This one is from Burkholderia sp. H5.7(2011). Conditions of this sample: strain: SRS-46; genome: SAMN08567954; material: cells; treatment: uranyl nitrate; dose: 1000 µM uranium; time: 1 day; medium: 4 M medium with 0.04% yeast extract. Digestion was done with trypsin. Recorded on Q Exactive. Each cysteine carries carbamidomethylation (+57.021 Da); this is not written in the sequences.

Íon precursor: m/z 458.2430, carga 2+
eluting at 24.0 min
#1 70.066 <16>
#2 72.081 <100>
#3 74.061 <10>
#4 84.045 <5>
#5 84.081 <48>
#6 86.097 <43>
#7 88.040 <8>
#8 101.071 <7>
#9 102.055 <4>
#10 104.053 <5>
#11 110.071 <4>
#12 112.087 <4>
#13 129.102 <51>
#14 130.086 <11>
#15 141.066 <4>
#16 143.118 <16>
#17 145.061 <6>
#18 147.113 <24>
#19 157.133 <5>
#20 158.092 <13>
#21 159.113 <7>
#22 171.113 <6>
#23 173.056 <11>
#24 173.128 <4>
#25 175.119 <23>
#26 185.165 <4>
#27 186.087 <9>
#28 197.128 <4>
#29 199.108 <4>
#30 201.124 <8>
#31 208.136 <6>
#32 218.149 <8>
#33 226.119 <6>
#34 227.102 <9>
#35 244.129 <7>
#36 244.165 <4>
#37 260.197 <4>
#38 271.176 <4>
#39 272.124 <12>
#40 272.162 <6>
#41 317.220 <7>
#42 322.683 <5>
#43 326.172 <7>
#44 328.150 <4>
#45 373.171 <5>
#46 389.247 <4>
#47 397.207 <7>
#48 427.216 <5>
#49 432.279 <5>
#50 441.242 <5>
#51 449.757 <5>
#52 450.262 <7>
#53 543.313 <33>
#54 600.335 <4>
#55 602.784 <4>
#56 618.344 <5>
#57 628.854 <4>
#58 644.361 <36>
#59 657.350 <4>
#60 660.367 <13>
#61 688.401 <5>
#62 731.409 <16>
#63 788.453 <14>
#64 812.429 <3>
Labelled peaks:
- y(1), 147.113
- y(2), 218.149
- y(3), 317.220
- y(5), 543.313
- y(5)²⁺, 272.162
- y(6), 644.361
- y(6)²⁺, 322.683
- b(2), 173.056
- b(3), 272.124
- b(4), 373.171
- y(1)-H2O, 129.102
- y(1)-NH3, 130.086
- y(2)-NH3, 201.124
- a(1), 88.040
- a(2), 145.061
- a(3), 244.129
- internal VA-CO, 143.118
- internal VA, 171.113
- internal TP, 199.108
- internal PE, 227.102
- internal PEV, 326.172
- internal TPE, 328.150
- internal PEVA, 397.207
- internal VTPE, 427.216
- immonium P, 70.066
- immonium V, 72.081
- immonium T, 74.061
- immonium E-H2O, 84.045
- immonium K-NH3, 84.081
- immonium E, 102.055
Ranked matches:
1. DGVTPEVAK, probability 0.99
Backbone bonds with an ion: 6 of 8
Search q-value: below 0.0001
Observed mass: 914.471 Da